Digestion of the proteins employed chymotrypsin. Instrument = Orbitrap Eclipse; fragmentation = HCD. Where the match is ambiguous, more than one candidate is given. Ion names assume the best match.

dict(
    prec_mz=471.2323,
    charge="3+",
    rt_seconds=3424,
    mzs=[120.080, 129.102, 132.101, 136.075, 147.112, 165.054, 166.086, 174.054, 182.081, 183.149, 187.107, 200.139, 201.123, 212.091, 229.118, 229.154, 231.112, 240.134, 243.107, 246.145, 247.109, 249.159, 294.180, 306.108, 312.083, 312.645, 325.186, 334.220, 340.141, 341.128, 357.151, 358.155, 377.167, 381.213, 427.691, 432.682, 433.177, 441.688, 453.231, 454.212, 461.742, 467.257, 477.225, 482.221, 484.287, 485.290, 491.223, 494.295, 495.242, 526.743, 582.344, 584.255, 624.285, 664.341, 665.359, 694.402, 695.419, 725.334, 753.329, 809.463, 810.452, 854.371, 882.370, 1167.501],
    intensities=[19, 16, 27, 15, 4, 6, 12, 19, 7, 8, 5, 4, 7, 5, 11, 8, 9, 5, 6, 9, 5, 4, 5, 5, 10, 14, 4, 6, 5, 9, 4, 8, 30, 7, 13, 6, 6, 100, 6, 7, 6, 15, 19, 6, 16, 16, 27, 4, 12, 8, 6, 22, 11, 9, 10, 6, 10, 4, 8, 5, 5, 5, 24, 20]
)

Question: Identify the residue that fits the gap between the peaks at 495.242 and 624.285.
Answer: The step is 129.043; glutamate (E) has residue mass 129.043 and matches it.

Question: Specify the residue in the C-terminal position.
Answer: Leucine or isoleucine (L/I)

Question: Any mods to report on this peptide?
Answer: No, none.

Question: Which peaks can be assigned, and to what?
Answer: 132.101 y1+; 201.123 int EV-CO; 229.118 int EV; 312.645 b5++; 377.167 b6++; 432.682 b7-H2O++; 433.177 b7-NH3++; 441.688 b7++; 482.221 b8-H2O++; 491.223 b8++; 495.242 b4+; 526.743 b9++; 584.255 b10++; 624.285 b5+; 725.334 a6+; 753.329 b6+; 854.371 a7+; 882.370 b7+; 1167.501 b10+

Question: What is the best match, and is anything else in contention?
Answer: RSNHEEEVADLL
Confidence: almost certain

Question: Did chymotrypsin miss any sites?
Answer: Yes, 1: after L11.

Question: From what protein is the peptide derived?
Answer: Neurofilament medium polypeptide (NEFM, P07197), residues 235 to 246.

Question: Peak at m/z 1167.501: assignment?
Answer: m/z 1167.501 represents b10+, namely the first 10 residues (RSNHEEEVAD), charge 1+.